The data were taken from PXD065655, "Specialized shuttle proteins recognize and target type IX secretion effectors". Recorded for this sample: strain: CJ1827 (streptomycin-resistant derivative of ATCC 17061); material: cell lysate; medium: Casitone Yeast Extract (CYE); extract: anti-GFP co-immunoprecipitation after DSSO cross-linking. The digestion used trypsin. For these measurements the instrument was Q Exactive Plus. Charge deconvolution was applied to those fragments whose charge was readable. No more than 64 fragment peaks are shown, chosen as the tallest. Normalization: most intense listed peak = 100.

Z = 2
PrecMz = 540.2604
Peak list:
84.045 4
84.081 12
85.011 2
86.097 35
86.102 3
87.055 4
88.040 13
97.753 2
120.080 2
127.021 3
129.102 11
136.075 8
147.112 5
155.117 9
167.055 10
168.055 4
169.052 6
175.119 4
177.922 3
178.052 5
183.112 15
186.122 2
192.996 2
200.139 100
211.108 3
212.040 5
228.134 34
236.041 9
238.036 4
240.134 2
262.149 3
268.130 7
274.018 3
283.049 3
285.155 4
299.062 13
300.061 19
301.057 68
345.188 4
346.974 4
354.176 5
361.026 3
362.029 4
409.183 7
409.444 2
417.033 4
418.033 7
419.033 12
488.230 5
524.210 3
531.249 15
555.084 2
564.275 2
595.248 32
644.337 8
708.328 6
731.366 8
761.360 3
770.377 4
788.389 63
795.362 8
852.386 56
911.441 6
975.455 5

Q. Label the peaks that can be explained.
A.
* 175.119 = y1
* 262.149 = y2
* 409.183 = y3
* 524.210 = y4
* 595.248 = y5
* 708.328 = y6
* 795.362 = y7
* 852.386 = y8
* 228.134 = b2
* 285.155 = b3
* 345.188 = y3-CH4SO
* 644.337 = y6-CH4SO
* 731.366 = y7-CH4SO
* 788.389 = y8-CH4SO
* 211.108 = b2-NH3
* 268.130 = b3-NH3
* 354.176 = b4-H2O
* 87.055 = a1
* 200.139 = a2
* 531.249 = parent-H2O 2+
* 86.097 = immonium L/I
* 88.040 = immonium D

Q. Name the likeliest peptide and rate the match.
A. NLGSIADM[+15.9949]SR (very high)

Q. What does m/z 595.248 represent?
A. Peak at m/z 595.248, assigned y5: the last 5 residues (ADMSR), charge 1+.

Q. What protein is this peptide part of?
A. Small ribosomal subunit protein uS2 (rpsB, A5FJG9), residues 148 to 157.

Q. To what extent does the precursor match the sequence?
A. Taking 540.2611 as the calculated m/z, the error equals -1.4 ppm.

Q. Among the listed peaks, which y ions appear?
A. y1, y2, y3, y4, y5, y6, y7 and y8.